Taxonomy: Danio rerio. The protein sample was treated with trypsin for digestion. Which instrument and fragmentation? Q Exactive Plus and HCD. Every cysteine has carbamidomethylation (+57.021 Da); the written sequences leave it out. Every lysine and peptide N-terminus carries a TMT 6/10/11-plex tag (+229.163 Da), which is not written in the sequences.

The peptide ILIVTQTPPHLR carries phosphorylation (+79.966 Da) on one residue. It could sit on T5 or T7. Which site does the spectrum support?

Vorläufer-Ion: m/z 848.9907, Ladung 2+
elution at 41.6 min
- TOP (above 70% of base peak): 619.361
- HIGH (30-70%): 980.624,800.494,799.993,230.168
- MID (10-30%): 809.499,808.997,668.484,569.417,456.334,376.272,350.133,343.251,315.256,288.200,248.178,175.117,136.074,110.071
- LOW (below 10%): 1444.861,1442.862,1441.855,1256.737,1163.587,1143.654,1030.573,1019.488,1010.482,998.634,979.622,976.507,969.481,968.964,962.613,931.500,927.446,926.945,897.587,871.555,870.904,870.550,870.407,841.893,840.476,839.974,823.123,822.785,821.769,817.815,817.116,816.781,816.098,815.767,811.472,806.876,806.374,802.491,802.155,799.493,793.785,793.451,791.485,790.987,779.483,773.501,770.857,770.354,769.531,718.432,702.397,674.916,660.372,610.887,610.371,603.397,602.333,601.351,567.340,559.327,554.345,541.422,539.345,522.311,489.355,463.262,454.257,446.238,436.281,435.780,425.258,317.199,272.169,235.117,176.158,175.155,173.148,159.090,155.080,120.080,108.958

The peptide is ILIVTQT[Phospho]PPHLR, with the modification on T7. What is seen for b5 at 769.531 and b6 at 897.587 fits T7 and does not fit T5.

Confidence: 99%
Fragment ions:
| m/z | ion |
|---|---|
| 110.071 | H immonium |
| 175.117 | y1 |
| 230.168 | tag ion |
| 235.117 | internal PH |
| 288.200 | y2 |
| 315.256 | a1 |
| 343.251 | b1 |
| 425.258 | y3 |
| 456.334 | b2 |
| 522.311 | y4 |
| 541.422 | a3 |
| 569.417 | b3 |
| 602.333 | y5-NH3 |
| 619.361 | y5 |
| 668.484 | b4 |
| 702.397 | y6-H3PO4 |
| 769.531 | b5 |
| 799.993 | p-H3PO4^2+ |
| 800.494 | p-H3PO4^2+ M+1 |
| 839.974 | p-H2O^2+ |
| 840.476 | p-NH3^2+ |
| 897.587 | b6 |
| 931.500 | y8-H3PO4 |
| 980.624 | b7-H3PO4 |
| 1030.573 | y9-H3PO4 |
| 1143.654 | y10-H3PO4 |
| 1256.737 | y11-H3PO4 |